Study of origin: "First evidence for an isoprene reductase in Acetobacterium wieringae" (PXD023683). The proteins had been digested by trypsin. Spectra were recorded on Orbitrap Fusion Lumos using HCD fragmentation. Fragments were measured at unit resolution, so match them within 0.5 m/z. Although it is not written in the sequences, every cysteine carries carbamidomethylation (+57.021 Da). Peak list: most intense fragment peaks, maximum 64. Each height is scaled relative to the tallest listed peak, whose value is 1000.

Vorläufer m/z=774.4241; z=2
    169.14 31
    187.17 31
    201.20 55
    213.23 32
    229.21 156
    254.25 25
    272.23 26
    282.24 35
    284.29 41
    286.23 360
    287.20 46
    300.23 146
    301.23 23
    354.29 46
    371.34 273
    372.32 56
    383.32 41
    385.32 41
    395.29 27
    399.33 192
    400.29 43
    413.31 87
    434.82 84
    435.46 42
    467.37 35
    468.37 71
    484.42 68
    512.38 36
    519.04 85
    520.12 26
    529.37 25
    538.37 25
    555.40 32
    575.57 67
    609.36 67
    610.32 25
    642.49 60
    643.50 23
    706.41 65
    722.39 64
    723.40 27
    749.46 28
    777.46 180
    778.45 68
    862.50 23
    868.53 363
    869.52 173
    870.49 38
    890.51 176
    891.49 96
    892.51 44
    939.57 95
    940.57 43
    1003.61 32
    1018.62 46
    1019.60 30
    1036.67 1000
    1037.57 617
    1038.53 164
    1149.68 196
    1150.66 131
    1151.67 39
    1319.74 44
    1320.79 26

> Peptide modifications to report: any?
No modification to report.

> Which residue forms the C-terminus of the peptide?
Lysine, written K.

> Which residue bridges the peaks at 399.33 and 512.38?
That is a gap of 113.05, so it matches leucine or isoleucine (L/I) (residue mass 113.08).

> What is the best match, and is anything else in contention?
VEGILPAPESSHAIK
Estimated confidence: confident

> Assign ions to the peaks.
1036.67 (y10) | 1037.57 (y10 M+1) | 868.53 (y8) | 286.23 (b3) | 371.34 (a4) | 1149.68 (y11) | 399.33 (b4) | 777.46 (b8) | 869.52 (y8 M+1) | 229.21 (b2) | 1150.66 (y11 M+1) | 939.57 (y9) | 519.04 (y10^2+) | 434.82 (y8^2+) | 468.37 (y4) | 778.45 (b8 M+1) | 484.42 (a5) | 575.57 (y11^2+) | 642.49 (y6) | 201.20 (a2) | 1018.62 (y10-18) | 1319.74 (y13) | 400.29 (b4 M+1) | 940.57 (y9 M+1) | 512.38 (b5) | 555.40 (y5) | 1320.79 (y13 M+1) | 538.37 (y5-17) | 643.50 (y6 M+1)

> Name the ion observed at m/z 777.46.
For m/z 777.46, the assignment is b8: the first 8 residues (VEGILPAP), charge 1+.